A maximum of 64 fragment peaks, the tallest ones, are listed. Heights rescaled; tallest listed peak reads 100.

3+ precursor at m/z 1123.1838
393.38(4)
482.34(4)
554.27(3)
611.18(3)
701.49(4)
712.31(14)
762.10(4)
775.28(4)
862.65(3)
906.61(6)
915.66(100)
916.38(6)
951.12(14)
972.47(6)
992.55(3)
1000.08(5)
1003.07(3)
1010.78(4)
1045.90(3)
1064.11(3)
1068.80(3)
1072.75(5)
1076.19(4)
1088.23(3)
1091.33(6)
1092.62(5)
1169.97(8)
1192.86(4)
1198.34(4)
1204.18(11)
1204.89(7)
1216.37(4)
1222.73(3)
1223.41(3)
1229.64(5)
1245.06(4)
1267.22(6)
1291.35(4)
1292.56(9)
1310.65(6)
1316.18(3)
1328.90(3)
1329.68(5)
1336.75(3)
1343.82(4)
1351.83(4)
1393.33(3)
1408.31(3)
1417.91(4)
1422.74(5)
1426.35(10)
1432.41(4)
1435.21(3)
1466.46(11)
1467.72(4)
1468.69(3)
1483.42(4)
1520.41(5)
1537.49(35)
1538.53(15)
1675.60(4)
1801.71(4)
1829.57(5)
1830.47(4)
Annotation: 611.18 [y5], 712.31 [y6 +T], 972.47 [y8 +FL], 915.66 [y16++], 951.12 [y17++ +A], 1204.18 [y21++], 1435.21 [y25++], 775.28 [b7], 1092.62 [b10 +DAM], 1223.41 [b11 +M], 1467.72 [b13 +N[Deamidated]E], 1426.35 [y25-H2O++], 1537.49 [b28-H2O++], 1468.69 [b13 isotope]
Call: NPTDAYLDAMMN[Deamidated]EAPGPINFTMFLTMFGEK
How sure: 0.65
Lower-ranked matches: NPTDAYLDAMMNEAPGPINFTMFLTMFGEK with an M+1 precursor (0.15); NPTDAYLDAMMNEAPGPIN[Deamidated]FTMFLTMFGEK (0.10)
Source protein: Myosin regulatory light chain 12B (MYL12B, O14950)

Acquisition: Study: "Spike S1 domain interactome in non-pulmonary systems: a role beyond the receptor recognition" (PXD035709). The sample under study is from Homo sapiens. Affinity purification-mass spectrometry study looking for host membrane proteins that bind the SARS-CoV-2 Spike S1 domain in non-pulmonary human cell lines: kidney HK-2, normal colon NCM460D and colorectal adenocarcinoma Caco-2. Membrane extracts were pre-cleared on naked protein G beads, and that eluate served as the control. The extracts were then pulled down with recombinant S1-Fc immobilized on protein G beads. Conditions of this sample: strain: HK-2 (kidney); material: cell membrane protein extract; treatment: pre-clearing control (naked protein G beads); extract: protein G bead eluate (5% SDS). Protein cleavage by trypsin. Fragmentation was carried out by CID, with LTQ as the instrument. Fragment m/z values are accurate only to about 0.5.